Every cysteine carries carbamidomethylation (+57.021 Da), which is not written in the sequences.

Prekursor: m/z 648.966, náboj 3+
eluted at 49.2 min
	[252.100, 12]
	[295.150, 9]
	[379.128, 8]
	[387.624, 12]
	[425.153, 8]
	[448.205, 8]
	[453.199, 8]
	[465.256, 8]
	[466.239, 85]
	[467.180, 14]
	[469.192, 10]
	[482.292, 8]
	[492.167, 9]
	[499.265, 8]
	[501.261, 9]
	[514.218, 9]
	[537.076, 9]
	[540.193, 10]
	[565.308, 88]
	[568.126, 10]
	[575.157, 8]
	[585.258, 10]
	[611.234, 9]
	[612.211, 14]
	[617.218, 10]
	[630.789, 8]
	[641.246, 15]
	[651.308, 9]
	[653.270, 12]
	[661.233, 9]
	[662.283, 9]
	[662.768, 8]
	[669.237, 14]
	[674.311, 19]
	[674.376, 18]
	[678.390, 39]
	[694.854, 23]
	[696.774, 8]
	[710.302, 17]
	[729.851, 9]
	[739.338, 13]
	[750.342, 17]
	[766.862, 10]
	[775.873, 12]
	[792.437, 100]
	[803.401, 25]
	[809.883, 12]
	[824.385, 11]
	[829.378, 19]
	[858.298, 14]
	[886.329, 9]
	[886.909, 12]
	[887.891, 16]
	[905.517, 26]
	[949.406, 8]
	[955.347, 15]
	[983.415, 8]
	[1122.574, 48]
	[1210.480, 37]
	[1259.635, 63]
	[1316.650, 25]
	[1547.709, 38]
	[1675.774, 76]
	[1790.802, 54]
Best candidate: GPDGACAGHGCINLVGSFR (prob. 0.99)
Formula: C80H125N27O26S2 | Theoretical neutral mass: 1943.8730 Da | Explained intensity: 55% | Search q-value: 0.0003 | Measured neutral mass: 1943.876 Da | Residues the ladder does not order: G1-P2, C6-A7, G10-C11, G16-R19
Explained peaks:
| m/z | ion |
|---|---|
| 466.239 | y4 |
| 565.308 | y5 |
| 678.390 | y6 |
| 792.437 | y7 |
| 905.517 | y8 |
| 1122.574 | y10 |
| 1259.635 | y11 |
| 1316.650 | y12 |
| 1547.709 | y14 |
| 809.883 | y15^2+ |
| 1675.774 | y16 |
| 1790.802 | y17 |
| 829.378 | y16-H2O^2+ |
| 886.909 | y17-H2O^2+ |
| 252.100 | b3-H2O |
| 540.193 | b6-H2O |

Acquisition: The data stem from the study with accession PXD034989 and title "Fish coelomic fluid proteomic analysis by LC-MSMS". The proteins had been digested by trypsin. For these measurements the instrument was timsTOF Pro.